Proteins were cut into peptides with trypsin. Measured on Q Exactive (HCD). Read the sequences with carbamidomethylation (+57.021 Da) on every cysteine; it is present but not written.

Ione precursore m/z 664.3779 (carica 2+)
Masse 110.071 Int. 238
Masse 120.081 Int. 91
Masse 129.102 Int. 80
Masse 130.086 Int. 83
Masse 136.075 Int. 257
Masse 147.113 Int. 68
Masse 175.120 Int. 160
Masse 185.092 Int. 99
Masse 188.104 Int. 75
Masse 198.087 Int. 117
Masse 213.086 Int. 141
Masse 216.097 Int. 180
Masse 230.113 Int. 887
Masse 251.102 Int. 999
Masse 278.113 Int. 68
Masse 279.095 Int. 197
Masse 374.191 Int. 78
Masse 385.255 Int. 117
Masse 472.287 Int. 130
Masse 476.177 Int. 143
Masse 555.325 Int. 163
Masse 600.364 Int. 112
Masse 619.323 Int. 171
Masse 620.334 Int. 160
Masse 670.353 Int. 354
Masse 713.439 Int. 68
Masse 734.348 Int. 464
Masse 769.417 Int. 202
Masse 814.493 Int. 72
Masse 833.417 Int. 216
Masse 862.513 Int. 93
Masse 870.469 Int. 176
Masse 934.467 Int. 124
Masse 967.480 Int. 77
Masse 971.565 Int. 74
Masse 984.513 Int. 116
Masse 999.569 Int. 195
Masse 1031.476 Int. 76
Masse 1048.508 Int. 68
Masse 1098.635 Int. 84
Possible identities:
1. VGQTLLLHHVPN (prob. 40%)
Marked peaks: 110.071: imm. H, 129.102: a_2, 213.086: y_2-NH3, 230.113: y_2, 374.191: int. HHV, 862.513: b_8, 999.569: b_9, 1098.635: b_10